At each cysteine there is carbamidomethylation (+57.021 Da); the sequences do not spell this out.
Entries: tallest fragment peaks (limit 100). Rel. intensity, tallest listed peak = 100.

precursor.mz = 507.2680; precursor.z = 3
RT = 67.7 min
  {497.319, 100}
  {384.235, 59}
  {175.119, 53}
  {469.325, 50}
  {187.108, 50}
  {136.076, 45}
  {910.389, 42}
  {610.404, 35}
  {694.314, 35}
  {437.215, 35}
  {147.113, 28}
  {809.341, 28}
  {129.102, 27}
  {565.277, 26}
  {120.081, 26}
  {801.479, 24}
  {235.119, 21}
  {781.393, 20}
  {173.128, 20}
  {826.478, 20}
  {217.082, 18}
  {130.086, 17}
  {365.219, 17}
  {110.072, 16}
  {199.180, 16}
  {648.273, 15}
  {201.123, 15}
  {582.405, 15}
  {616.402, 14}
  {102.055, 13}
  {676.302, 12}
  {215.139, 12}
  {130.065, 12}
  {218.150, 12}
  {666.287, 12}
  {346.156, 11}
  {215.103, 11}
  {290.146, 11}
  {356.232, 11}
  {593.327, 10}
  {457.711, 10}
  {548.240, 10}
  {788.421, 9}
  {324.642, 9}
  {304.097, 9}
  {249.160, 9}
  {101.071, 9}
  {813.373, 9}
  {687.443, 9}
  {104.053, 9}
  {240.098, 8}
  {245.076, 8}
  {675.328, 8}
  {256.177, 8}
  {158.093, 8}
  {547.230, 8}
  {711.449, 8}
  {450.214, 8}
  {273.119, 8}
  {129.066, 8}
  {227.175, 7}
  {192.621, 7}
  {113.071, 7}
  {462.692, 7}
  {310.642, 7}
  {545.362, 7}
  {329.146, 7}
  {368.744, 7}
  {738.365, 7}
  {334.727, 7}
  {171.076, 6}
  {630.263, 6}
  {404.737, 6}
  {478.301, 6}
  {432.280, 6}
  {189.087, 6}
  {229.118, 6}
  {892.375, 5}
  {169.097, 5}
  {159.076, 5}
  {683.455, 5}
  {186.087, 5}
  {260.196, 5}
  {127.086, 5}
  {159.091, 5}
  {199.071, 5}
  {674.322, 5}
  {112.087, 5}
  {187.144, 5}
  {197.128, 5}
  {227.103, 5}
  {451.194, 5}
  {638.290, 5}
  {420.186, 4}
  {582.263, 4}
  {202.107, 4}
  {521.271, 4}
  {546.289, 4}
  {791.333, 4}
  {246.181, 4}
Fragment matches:
175.119  y1 +R
290.146  y2 +D
437.215  y3 +F
565.277  y4 +Q
694.314  y5 +E
809.341  y6 +D
910.389  y7 +T
256.177  b2 +RV
384.235  b3 +Q
192.621  b3(2+)
497.319  b4 +I
249.160  b4(2+)
610.404  b5 +L
711.449  b6 +T
356.232  b6(2+)
826.478  b7 +D
158.093  y1-NH3
273.119  y2-NH3
420.186  y3-NH3
676.302  y5-H2O
791.333  y6-H2O
892.375  y7-H2O
120.081  b2-NH3(2+)
404.737  b7-H2O(2+)
469.325  a4
582.405  a5
683.455  a6
187.144  int. LT-CO
189.087  int. TD-CO
197.128  int. LT-H2O
199.071  int. TD-H2O
199.180  int. IL-CO
215.139  int. LT
217.082  int. TD
227.175  int. IL
245.076  int. DE
101.071  immonium Q
102.055  immonium E
112.087  immonium R-NH3
Ranked matches:
1. RVQILTDEQFDR [high]
Calculated mass: 1518.7791 Da
Error: +2.0 ppm
Cleavages seen: 10 of 11
Organism: Homo sapiens
Precursor neutral mass: 1518.782 Da
Order not fixed by the main ion series: R1-V2

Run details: Sample source (organism): Homo sapiens. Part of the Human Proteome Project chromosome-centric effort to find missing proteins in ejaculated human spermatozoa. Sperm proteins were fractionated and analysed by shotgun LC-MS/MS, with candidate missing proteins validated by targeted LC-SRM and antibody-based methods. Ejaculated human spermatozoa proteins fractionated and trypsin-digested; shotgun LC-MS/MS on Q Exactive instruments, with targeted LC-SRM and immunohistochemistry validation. Sample details: material: ejaculated spermatozoa. Protease: trypsin. Fragment ions were generated by HCD.